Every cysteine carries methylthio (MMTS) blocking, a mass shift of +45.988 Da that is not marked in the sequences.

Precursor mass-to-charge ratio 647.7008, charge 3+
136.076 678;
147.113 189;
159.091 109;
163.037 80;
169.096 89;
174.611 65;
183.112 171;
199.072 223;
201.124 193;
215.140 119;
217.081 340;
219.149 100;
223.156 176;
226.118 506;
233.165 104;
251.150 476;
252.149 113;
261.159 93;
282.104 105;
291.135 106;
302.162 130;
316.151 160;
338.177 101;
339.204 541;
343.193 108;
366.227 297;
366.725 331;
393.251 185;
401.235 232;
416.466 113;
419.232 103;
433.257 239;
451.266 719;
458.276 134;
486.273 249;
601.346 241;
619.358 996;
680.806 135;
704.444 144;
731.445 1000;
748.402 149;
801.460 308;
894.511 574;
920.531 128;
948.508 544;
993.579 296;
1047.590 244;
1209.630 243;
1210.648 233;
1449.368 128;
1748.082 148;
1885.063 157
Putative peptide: HLSLPAISEVYPQLFVK
Confidence: near certain
Runners-up: -
Molecular formula: C93H145N21O24
Intensity explained: 80%
Bonds covered: 9 of 16
Species: Diaphorina citri
Stretches of unproven order: H1-L2, S3-L4, P5-A6, S8-E9, P12-L14, F15-V16
Fragment matches:
136.076 Imm-Y
147.113 y1
169.096 internal PA
183.112 internal LS-H2O
199.072 internal SE-H2O
201.124 internal LS
217.081 internal SE
223.156 a2
226.118 internal PQ
233.165 internal LF-CO
251.150 b2
261.159 internal LF
316.151 internal SEV
339.204 internal PQL
366.227 y6++
366.725 b7++
393.251 y3
401.235 b8-H2O++
433.257 b4-H2O
451.266 b4
486.273 internal PQLF
601.346 b6-H2O
619.358 b6
731.445 y6
801.460 b8-H2O
894.511 y7
948.508 b9
993.579 y8
1047.590 b10
1210.648 b11

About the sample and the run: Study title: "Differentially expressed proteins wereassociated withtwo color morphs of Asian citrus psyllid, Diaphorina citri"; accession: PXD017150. The sample derives from Diaphorina citri. Whole psyllids cryoground, TCA/acetone precipitation, urea/TEAB resuspension, DTT reduction, MMTS alkylation, trypsin digestion, MCX SPE cleanup; LC-MS/MS on a Q Exactive. The protease used was trypsin. MS instrument: Q Exactive.